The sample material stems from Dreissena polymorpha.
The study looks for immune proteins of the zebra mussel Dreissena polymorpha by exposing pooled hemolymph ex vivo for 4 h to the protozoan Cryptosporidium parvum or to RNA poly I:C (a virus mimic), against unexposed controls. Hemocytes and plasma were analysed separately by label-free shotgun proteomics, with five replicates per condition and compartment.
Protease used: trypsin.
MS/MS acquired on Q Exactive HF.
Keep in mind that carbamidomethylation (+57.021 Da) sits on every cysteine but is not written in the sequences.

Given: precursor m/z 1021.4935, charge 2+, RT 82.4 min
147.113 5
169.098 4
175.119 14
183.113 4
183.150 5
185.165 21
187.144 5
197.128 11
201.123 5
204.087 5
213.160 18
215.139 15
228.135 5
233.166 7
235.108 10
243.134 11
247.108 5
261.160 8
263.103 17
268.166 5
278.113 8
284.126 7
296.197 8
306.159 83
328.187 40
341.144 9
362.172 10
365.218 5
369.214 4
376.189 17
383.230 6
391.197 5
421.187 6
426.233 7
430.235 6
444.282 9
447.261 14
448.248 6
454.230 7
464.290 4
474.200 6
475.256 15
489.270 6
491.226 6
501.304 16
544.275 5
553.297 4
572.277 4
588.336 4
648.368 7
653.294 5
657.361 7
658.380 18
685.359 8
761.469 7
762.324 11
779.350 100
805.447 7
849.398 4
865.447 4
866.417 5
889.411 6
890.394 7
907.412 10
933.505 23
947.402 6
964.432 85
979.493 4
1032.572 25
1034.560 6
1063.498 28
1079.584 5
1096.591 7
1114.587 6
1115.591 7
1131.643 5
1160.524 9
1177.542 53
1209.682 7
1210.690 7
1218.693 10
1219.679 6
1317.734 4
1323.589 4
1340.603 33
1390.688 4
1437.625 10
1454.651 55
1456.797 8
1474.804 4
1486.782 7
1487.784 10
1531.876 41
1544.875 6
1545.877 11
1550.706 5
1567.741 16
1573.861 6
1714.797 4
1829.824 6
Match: LVDFLNYNVGQPNFDMR (confidence 99%)
PTMs: none
Backbone bonds with an ion: 13 of 16
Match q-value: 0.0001
Protein: Choice-of-anchor I domain-containing protein (DPMN_115196, A0A9D4KM07)
Stretches of unproven order: L1-V2, P12-F14
Ions assigned: [(779.350, "y6+"), (964.432, "y8+"), (306.159, "y2+"), (1454.651, "y12+"), (1177.542, "y10+"), (328.187, "b3+"), (1340.603, "y11+"), (1063.498, "y9+"), (185.165, "a2+"), (213.160, "b2+"), (376.189, "int. DFL"), (263.103, "int. DF"), (1567.741, "y13+"), (475.256, "b4+"), (447.261, "a4+"), (175.119, "y1+"), (762.324, "y6-NH3+"), (907.412, "y7+"), (1437.625, "y12-NH3+"), (362.172, "int. VDF"), (235.108, "int. DF-CO"), (1160.524, "y10-NH3+"), (278.113, "int. NY"), (261.160, "int. FL"), (685.359, "b6-NH3+"), (233.166, "int. FL-CO"), (421.187, "y3+"), (491.226, "int. NYNV"), (474.200, "int. PNFD"), (947.402, "y8-NH3+"), (1829.824, "y15+"), (1550.706, "y13-NH3+"), (391.197, "int. LNY"), (228.135, "int. LN"), (849.398, "y14-NH3++"), (865.447, "b7+"), (1323.589, "y11-NH3+"), (979.493, "b8+"), (1714.797, "y14+"), (588.336, "b5+")]